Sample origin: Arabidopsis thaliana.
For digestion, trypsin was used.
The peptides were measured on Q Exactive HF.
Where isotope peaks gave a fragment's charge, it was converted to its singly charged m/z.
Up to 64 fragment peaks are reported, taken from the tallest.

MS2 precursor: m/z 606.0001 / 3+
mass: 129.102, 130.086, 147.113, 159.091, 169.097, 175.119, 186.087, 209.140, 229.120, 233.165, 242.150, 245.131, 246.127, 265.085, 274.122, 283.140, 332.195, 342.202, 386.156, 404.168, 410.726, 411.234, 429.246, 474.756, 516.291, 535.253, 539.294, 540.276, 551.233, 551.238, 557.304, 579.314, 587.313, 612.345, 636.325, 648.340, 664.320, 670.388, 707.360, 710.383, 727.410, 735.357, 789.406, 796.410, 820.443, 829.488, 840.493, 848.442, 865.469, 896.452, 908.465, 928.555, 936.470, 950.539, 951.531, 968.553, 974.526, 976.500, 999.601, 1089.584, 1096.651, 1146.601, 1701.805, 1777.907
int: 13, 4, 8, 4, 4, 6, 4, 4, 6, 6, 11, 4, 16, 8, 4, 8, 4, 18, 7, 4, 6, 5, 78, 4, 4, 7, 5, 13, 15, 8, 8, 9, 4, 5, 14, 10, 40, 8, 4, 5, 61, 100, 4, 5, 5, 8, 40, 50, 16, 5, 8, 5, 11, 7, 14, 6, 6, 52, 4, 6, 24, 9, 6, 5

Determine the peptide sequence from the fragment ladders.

The precursor appears at m/z 606.0001 with charge 3+; its neutral mass is 1814.978 Da.

y ladder (C-terminus first), start = water + proton (19.018):
y1 147.113: +128.095 = K
y3 332.195: +185.082 = a gap, perhaps A + N, or G + Q
y4 429.246: +97.051 = P
y5 557.304: +128.058 = Q
y6 670.388: +113.084 = L/I
y7 727.410: +57.022 = G
y8 840.493: +113.083 = L/I
y9 968.553: +128.060 = Q
Gap from the last y ion to MH+: 847.43 = a gap, left open

b fragments, read from the N-terminus, starting with one proton (1.007):
b(n) 404.168: +403.161 = a gap, left open
b(n) 551.238: +147.070 = F
b(n) 664.320: +113.082 = L/I
b(n) 735.357: +71.037 = A
b(n) 848.442: +113.085 = L/I
b(n) 976.500: +128.058 = Q
b(n) 1089.584: +113.084 = L/I
b(n) 1146.601: +57.017 = G

Partial sequence: [403.161]FLALQLGLQP[185.082]K. L is written for L/I.

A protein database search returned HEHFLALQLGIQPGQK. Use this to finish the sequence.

- HEH: calculated 403.160, observed 403.161
- GQ: calculated 185.080, observed 185.082
The peptide's calculated mass is 1814.979 Da.

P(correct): 0.99
Explained peaks: {"147.113": "y1", "332.195": "y3", "429.246": "y4", "557.304": "y5", "670.388": "y6", "727.410": "y7", "840.493": "y8", "968.553": "y9", "404.168": "b3", "551.238": "b4", "664.320": "b5", "735.357": "b6", "848.442": "b7", "976.500": "b8", "1089.584": "b9", "1146.601": "b10", "129.102": "y1-H2O", "130.086": "y1-NH3", "411.234": "y4-H2O", "540.276": "y5-NH3", "710.383": "y7-NH3", "951.531": "y9-NH3", "386.156": "b3-H2O", "636.325": "a5", "707.360": "a6", "820.443": "a7", "186.087": "int(GQ)", "242.150": "int(LQ)", "283.140": "int(QPG)"}